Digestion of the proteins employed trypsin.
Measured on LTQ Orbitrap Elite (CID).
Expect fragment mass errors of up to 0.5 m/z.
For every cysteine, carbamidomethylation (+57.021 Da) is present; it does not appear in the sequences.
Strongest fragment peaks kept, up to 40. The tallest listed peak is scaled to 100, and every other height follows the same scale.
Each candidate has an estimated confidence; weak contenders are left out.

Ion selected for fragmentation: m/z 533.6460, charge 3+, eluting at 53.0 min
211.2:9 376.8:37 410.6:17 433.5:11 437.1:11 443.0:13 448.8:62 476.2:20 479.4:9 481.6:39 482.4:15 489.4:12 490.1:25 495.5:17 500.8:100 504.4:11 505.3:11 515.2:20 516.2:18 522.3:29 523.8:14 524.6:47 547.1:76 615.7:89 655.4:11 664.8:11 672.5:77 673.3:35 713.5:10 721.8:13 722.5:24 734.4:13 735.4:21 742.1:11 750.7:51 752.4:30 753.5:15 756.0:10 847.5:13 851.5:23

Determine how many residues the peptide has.
A total of 14 residues.

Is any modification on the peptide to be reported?
No, none.

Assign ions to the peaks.
655.4: y5, 752.4: y6, 376.8: y6^2+, 433.5: y7^2+, 547.1: y9^2+, 615.7: y10^2+, 672.5: y11^2+, 448.8: y11^3+, 721.8: y12^2+, 481.6: y12^3+, 750.7: y13^2+, 500.8: y13^3+, 847.5: b8, 664.8: b12^2+, 735.4: y6-17, 490.1: y8^2+ or b5-17, 734.4: b7 or y6-18, 753.5: y6 iso1

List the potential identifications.
VGVNHNLLPINRPR, almost certain, 99%

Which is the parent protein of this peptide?
Catalase (HNR31_002477, A0A7V9Z7W0), residues 344 to 357.

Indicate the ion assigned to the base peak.
m/z: 500.8 | Ion: y13^3+ | Description: the last 13 residues (GVNHNLLPINRPR), charge 3+

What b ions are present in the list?
b8 and b12.

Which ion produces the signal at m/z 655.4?
Ion y5 is the peak at m/z 655.4: the last 5 residues (INRPR), charge 1+.